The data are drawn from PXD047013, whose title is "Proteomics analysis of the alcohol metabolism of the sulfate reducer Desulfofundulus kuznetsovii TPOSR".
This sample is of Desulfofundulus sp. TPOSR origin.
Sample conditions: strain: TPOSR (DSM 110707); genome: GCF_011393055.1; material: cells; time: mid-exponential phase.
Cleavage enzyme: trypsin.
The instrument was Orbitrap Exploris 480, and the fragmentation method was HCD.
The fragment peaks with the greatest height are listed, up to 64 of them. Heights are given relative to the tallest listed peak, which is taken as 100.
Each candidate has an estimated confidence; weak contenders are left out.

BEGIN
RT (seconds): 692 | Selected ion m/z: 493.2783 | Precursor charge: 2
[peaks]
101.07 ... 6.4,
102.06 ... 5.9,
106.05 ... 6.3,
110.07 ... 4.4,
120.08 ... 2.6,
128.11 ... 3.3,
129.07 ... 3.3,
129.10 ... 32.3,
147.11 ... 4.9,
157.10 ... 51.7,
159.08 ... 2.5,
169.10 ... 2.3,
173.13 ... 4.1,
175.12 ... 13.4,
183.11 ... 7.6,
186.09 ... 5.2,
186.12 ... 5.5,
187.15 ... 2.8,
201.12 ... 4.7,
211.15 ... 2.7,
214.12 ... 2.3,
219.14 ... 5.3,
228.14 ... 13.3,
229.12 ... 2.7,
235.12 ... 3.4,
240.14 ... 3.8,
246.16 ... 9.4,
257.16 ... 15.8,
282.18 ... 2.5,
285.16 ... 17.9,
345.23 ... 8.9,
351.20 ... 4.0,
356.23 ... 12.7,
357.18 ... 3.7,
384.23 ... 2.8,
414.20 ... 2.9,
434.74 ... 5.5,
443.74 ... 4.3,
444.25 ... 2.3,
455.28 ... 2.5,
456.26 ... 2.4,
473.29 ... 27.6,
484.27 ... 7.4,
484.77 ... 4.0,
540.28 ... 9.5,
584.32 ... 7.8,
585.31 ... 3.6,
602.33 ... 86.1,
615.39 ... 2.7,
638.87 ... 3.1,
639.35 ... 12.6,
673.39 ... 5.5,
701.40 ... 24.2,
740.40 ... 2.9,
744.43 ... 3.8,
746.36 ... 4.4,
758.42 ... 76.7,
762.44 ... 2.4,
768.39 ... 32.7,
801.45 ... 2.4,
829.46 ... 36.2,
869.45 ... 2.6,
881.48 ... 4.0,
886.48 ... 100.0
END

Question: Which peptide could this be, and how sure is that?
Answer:
#1 VGAGVEQVAR (prob. 99%)

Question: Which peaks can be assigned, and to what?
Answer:
immonium Q: 101.07
immonium E: 102.06
internal-GA: 129.07
a2+: 129.10
b2+: 157.10
y1+: 175.12
internal-GAG: 186.09
internal-VE-CO: 201.12
b3+: 228.14
internal-VE: 229.12
y2+: 246.16
a4+: 257.16
b4+: 285.16
y3+: 345.23
y6++: 351.20
a5+: 356.23
internal-VEQ: 357.18
b5+: 384.23
internal-GVEQ: 414.20
y9-H2O++: 434.74
y9++: 443.74
y4-H2O+: 455.28
y4-NH3+: 456.26
y4+: 473.29
p-H2O++: 484.27
p-NH3++: 484.77
y5-H2O+: 584.32
y5+: 602.33
y6+: 701.40
b8+: 740.40
y7+: 758.42
y8+: 829.46
y9-NH3+: 869.45
y9+: 886.48